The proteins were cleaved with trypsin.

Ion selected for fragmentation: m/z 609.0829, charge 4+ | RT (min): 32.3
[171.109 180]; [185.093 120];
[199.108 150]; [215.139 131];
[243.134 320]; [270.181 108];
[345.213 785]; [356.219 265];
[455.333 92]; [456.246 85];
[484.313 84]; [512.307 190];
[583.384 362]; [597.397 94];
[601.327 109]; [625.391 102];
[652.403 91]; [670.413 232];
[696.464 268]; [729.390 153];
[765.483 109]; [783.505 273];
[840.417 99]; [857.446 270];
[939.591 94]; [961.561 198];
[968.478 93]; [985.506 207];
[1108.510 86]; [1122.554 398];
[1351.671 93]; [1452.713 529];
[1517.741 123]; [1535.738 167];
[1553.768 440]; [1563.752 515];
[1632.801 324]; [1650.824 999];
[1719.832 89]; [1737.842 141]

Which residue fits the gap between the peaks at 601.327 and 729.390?
The spacing of 128.063 matches glutamine (Q), whose residue mass is 128.059.

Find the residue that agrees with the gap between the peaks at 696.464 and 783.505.
It works out to 87.041, which fits serine (S) (residue mass 87.032).

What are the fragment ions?
* 185.093 = internal SP
* 199.108 = internal PT
* 215.139 = internal LE-28
* 243.134 = internal LE
* 345.213 = y3
* 356.219 = internal LEL
* 456.246 = y4-17
* 484.313 = internal KLEL
* 583.384 = b5
* 601.327 = y5
* 696.464 = b6
* 729.390 = y6
* 765.483 = b7-18
* 783.505 = b7
* 840.417 = y7-17
* 857.446 = y7
* 968.478 = y8-17
* 985.506 = y8
* 1122.554 = y9
* 1351.671 = y11
* 1452.713 = y12
* 1535.738 = y13-18
* 1553.768 = y13
* 1632.801 = y14-18
* 1650.824 = y14
* 1719.832 = y15-18
* 1737.842 = y15

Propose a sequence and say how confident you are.
VKLELLSPTTTQHQQQQQPTK (0.99)

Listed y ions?
y3, y5, y6, y7, y8, y9, y11, y12, y13, y14 and y15.